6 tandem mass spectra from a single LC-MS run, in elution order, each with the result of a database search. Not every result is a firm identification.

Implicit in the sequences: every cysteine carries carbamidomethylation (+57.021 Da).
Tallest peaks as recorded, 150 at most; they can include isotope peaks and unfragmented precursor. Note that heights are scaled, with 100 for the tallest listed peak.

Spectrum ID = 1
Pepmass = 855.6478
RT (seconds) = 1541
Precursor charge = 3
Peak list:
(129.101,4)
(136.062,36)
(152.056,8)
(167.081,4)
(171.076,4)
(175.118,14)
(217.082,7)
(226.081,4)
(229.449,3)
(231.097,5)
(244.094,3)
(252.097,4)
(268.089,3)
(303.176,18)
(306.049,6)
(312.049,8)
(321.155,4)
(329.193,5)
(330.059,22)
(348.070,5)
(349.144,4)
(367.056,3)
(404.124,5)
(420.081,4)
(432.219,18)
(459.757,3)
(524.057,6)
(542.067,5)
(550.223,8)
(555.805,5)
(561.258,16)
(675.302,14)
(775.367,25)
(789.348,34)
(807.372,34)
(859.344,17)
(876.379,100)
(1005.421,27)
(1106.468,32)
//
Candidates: {"EAS[Phospho]PSNSCQDSTDTESNNEEQR": 0.45, "EASPS[Phospho]NSCQDSTDTESNNEEQR": 0.15, "EASPSNSCQDS[Phospho]TDTESNNEEQR": 0.10, "EASPSNS[Phospho]CQDSTDTESNNEEQR": 0.10, "another sequence or form": 0.20}
Observed mass: 2563.922 Da
Interpreted peaks, assuming the first:
y1 175.12
internal TD 217.08
internal TE 231.10
internal QD 244.09
y2 303.18
internal CQD 404.12
y3 432.22
y4 561.26
y5 675.30
y6 789.35
y7-NH3 859.34
y7 876.38
y8 1005.42
y9 1106.47

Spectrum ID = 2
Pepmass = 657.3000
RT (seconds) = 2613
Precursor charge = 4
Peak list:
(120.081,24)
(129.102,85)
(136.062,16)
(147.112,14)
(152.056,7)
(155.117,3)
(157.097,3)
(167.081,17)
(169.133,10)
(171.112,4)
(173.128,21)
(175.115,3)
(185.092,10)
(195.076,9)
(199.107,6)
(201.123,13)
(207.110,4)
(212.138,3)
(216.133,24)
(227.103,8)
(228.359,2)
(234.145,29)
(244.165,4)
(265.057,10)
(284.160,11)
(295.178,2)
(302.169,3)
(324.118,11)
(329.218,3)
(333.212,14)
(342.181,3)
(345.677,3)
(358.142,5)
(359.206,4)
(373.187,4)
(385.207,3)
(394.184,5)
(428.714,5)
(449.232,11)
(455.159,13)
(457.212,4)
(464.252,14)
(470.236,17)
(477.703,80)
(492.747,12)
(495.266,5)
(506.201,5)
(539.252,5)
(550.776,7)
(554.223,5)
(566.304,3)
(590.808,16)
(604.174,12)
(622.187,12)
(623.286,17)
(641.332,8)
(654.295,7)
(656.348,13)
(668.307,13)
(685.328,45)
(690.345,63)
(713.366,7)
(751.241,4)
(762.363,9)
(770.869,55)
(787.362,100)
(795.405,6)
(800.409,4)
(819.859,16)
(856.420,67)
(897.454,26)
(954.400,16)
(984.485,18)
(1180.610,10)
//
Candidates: {"HS[Phospho]SETFSSTTTVTPVSPSFAHNPK": 0.65, "HSS[Phospho]ETFSSTTTVTPVSPSFAHNPK": 0.25}
Observed mass: 2625.171 Da
Interpreted peaks, assuming the first:
Imm-F 120.08
y1-H2O 129.10
y1 147.11
y2 244.17
y8++ 449.23
y9++ 492.75
y4 495.27
y5 566.30
y11++ 590.81
b5-H2O 604.17
b5 622.19
y12++ 641.33
y6 713.37
b6-H2O 751.24
y7 800.41
y8 897.45
y9 984.49
y11 1180.61

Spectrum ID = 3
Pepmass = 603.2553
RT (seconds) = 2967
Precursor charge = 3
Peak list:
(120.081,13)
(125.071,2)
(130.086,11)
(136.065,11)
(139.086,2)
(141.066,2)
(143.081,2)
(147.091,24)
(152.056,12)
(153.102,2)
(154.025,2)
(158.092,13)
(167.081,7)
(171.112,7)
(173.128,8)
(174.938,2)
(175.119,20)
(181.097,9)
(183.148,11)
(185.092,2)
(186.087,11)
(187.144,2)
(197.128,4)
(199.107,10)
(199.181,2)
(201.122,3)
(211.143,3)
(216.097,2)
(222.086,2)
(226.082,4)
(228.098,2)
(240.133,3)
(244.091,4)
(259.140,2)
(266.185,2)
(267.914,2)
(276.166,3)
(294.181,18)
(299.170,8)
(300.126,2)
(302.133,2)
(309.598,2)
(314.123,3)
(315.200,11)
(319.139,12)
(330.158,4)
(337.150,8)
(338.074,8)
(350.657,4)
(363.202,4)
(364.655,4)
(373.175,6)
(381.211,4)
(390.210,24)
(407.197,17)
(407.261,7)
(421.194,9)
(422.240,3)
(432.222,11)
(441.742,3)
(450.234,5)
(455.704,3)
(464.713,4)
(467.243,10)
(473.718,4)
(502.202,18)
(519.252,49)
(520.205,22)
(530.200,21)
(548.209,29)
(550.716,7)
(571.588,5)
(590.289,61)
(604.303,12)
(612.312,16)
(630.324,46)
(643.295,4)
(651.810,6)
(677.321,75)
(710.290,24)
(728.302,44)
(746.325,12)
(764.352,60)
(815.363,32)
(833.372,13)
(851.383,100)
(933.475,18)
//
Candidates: {"S[Phospho]ST[Phospho]PLPTISSSAENTR": 0.45, "S[Phospho]S[Phospho]TPLPTISSSAENTR": 0.25, "SS[Phospho]T[Phospho]PLPTISSSAENTR": 0.25}
Observed mass: 1806.744 Da
Interpreted peaks, assuming the first:
y1-NH3 158.09
internal PT-CO 171.11
internal IS-CO 173.13
y1 175.12
internal PT-H2O 181.10
internal PL-CO 183.15
internal PT 199.11
internal IS 201.12
internal PL 211.14
internal NT 216.10
internal EN-H2O 226.08
internal EN 244.09
y2-NH3 259.14
y2 276.17
y6-H2O++ 330.16
b3-H3PO4 338.07
y3 390.21
y4 519.25
b5-H3PO4 548.21
y5 590.29
y6 677.32
y7 764.35
y8-H2O 833.37
y8 851.38

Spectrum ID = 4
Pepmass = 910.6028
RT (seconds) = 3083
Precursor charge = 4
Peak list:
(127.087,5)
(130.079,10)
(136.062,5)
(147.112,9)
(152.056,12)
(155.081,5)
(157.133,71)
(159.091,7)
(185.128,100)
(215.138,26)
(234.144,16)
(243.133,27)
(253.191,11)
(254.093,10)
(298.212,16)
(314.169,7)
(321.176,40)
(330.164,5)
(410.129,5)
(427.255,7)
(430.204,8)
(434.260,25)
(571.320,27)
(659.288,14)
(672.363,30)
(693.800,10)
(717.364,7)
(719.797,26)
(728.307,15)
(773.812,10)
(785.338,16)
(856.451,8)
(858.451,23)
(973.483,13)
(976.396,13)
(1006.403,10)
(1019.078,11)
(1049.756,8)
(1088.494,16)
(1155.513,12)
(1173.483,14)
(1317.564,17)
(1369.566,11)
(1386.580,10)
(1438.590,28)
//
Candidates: {"IALESEGRPEEQMES[Phospho]DNCS[Phospho]GGDDDWTHLSSK": 0.90, "IALES[Phospho]EGRPEEQMESDNCS[Phospho]GGDDDWTHLSSK": 0.10}
Observed mass: 3638.382 Da
Interpreted peaks, assuming the first:
y1 147.11
a2 157.13
Imm-W 159.09
b2 185.13
internal LE-CO 215.14
y2 234.14
internal LE 243.13
b3 298.21
internal ALE 314.17
y3 321.18
internal LES 330.16
b4 427.26
internal SEGR 430.20
y4 434.26
y5 571.32
y12++ 659.29
y6 672.36
y13-H3PO4++ 693.80
y14-H3PO4++ 773.81
b8 856.45
y7 858.45
y9 1088.49
y12 1317.56
y13-H3PO4 1386.58

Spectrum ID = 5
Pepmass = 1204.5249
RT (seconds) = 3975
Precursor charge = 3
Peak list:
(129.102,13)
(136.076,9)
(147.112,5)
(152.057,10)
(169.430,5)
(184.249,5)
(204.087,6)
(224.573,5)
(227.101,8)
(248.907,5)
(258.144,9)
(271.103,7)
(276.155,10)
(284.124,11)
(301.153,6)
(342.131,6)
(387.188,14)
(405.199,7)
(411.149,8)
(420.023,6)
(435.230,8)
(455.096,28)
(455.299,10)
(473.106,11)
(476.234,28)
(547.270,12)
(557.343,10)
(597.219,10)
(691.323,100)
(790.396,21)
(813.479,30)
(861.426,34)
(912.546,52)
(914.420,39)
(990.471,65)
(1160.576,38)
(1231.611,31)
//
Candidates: {"KNVLSSLAVYAEDS[Phospho]EPES[Phospho]DGEAGIEAVGSAAEEK": 0.60, "KNVLSSLAVY[Phospho]AEDSEPES[Phospho]DGEAGIEAVGSAAEEK": 0.25, "KNVLSSLAVY[Phospho]AEDS[Phospho]EPESDGEAGIEAVGSAAEEK": 0.05}
Observed mass: 3610.553 Da
Interpreted peaks, assuming the first:
y1-H2O 129.10
Imm-Y 136.08
y1 147.11
internal EP 227.10
y2-H2O 258.14
y2 276.16
y3-H2O 387.19
y3 405.20
b4 455.30
y4 476.23
y5 547.27
y7 691.32
y8 790.40
b8 813.48
y9 861.43
b9 912.55
y19-H3PO4++ 914.42
y10 990.47
y12 1160.58
y13 1231.61

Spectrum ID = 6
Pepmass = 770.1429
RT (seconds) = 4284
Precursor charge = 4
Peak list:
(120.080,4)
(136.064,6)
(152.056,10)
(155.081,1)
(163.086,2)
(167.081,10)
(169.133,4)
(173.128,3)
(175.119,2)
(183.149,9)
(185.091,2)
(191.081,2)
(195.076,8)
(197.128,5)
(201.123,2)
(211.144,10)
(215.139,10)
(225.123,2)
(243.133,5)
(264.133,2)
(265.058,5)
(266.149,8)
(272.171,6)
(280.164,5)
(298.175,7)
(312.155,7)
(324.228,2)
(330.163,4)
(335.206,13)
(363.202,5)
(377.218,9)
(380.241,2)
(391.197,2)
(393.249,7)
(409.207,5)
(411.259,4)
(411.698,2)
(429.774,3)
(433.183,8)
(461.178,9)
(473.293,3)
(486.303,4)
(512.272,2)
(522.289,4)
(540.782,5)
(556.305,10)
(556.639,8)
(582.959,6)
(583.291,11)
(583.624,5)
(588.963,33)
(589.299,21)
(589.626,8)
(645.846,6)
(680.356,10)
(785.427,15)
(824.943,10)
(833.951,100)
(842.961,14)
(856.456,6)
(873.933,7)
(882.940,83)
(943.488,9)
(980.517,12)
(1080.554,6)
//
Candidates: {"ELSPLISLPS[Phospho]PVPPLS[Phospho]PIHSNQQTLPR": 0.45, "ELSPLIS[Phospho]LPSPVPPLS[Phospho]PIHSNQQTLPR": 0.25, "ELS[Phospho]PLISLPSPVPPLS[Phospho]PIHSNQQTLPR": 0.15}
Observed mass: 3076.542 Da
Interpreted peaks, assuming the first:
internal SP-H2O 167.08
internal PV-CO 169.13
internal LS-CO 173.13
y1 175.12
internal PL-CO 183.15
internal SP 185.09
internal PV 197.13
internal LS 201.12
internal PL 211.14
a2 215.14
b2-H2O 225.12
b2 243.13
internal PS[Phospho] 265.06
y2 272.17
internal LSP-H2O 280.16
internal LSP 298.18
b3-H2O 312.16
internal PLI 324.23
b3 330.16
y6-NH3++ 363.20
b4-H2O 409.21
internal LSPL 411.26
internal PS[Phospho]PV 461.18
y4 486.30
b5-H2O 522.29
y9++ 540.78
y15+++ 588.96
y15+++ isotope 589.30
y11++ 645.85
y12-H3PO4++ 680.36
y14-H3PO4++ 785.43
y15-H3PO4++ 833.95
y7 856.46
y15-H2O++ 873.93
y15++ 882.94
y8 943.49
y9 1080.55

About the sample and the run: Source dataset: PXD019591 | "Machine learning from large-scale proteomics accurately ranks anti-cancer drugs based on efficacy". Sample source (organism): Homo sapiens. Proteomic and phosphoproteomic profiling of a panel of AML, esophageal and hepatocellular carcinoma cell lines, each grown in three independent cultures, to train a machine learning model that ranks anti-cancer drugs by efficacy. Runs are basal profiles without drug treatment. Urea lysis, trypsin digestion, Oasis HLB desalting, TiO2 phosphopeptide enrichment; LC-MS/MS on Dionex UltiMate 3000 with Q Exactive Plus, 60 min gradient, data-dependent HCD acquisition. Sample conditions: material: cancer cell line. Digest: trypsin. The instrument was Q Exactive Plus.